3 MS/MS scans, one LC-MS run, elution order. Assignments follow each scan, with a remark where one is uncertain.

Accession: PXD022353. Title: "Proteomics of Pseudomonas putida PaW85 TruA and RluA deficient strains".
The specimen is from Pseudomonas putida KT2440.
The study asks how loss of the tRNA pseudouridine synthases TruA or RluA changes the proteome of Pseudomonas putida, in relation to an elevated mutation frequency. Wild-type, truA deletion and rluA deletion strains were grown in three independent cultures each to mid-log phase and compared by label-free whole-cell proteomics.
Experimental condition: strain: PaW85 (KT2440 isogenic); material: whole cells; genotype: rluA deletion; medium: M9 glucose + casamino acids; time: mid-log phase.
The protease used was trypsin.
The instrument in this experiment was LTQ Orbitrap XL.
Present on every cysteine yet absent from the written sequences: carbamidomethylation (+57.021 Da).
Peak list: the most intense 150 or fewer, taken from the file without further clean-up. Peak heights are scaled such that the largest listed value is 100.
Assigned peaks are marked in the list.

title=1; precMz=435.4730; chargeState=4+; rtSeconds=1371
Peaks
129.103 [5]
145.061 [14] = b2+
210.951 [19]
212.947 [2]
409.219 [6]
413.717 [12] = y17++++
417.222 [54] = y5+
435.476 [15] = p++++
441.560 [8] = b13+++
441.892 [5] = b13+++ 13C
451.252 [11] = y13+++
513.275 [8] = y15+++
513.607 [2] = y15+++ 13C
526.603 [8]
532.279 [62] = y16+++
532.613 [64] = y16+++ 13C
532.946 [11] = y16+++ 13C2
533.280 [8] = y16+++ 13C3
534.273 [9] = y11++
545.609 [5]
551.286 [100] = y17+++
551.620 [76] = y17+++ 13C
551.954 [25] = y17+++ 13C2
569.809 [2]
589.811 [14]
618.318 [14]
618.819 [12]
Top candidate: SGGGEKRPPRANN[Deamidated]GGGAR [moderate, 80%]; else SGGGEKRPPRAN[Deamidated]NGGGAR [very low, 5%]
Source protein: ATP-dependent RNA helicase RhlE (rhlE, Q88D48)
Species: Pseudomonas putida
Observed mass: 1737.863 Da

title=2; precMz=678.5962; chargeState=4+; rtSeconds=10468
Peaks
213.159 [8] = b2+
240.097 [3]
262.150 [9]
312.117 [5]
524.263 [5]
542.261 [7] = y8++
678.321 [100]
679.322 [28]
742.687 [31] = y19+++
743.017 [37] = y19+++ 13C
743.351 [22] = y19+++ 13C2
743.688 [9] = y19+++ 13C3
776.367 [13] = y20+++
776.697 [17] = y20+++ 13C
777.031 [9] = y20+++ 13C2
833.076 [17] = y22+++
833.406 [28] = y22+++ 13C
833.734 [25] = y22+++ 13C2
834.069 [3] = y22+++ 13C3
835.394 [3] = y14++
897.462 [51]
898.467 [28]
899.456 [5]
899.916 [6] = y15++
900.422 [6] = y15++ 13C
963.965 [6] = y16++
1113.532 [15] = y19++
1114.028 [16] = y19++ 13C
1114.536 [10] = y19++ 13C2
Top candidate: LVGITPAMKEGSDLVDFSERYPER via the M+2 peak [high, 90%]
PTMs: none
Matched intensity: 55%
Source protein: 1-deoxy-D-xylulose-5-phosphate synthase (dxs, Q88QG7)
Species: Pseudomonas putida
Observed mass: 2710.356 Da (M+2 peak)

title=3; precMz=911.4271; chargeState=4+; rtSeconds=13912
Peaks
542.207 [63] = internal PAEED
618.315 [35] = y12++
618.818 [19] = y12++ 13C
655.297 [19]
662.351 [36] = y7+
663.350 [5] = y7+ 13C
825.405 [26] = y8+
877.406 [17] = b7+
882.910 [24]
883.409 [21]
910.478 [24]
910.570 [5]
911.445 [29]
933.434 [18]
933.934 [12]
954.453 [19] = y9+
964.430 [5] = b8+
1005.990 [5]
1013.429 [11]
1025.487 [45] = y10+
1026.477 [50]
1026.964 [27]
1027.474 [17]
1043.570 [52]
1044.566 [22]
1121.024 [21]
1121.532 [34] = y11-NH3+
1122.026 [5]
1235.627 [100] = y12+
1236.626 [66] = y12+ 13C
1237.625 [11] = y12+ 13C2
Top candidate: LGDEYLWSPSMPCTLPAEEDIPIAEYGSSNIGK via the M+3 peak [low, 60%]
Observed mass: 3641.679 Da (M+3 peak)